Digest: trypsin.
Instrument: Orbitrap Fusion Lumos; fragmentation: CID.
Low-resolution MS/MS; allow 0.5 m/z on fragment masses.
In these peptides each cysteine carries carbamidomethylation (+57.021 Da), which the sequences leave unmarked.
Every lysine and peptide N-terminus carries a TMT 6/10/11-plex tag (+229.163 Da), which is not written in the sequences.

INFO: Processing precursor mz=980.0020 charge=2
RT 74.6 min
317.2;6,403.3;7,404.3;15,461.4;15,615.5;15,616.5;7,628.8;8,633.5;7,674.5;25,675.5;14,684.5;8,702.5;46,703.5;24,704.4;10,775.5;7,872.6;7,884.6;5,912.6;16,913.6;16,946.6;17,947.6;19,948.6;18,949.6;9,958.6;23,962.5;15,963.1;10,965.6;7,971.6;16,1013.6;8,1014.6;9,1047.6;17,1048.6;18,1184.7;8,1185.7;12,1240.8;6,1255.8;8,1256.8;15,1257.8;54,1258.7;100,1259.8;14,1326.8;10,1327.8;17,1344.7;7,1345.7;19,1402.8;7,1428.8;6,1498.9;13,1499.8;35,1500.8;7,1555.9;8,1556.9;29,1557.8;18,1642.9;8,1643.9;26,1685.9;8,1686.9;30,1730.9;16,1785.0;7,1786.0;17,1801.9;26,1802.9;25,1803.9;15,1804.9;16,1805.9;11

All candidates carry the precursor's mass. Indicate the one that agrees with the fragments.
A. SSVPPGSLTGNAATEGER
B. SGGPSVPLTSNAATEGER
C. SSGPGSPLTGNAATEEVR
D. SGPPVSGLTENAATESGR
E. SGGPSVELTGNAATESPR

Option C. Compare the matched b and y ions: 5 for A, 5 for B, 24 for C, 3 for D and 5 for E.

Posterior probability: 99%
Matched peaks: b1 317.2, y3 403.3, b2 404.3, b3 461.4, b5 615.5, y5 633.5, a6 674.5, b6-H2O 684.5, b6 702.5, b6 isotope 703.5, y6 704.4, y7 775.5, y8-NH3 872.6, a8 884.6, b8 912.6, y9 946.6, b9 1013.6, y10 1047.6, b11 1184.7, y12-NH3 1240.8, b12 1255.8, y12 1257.8, b13 1326.8, y13-NH3 1327.8, y13 1344.7, y15 1498.9, y16 1555.9, b15 1556.9, b15 isotope 1557.8, y17 1642.9, b16 1685.9, b17 1785.0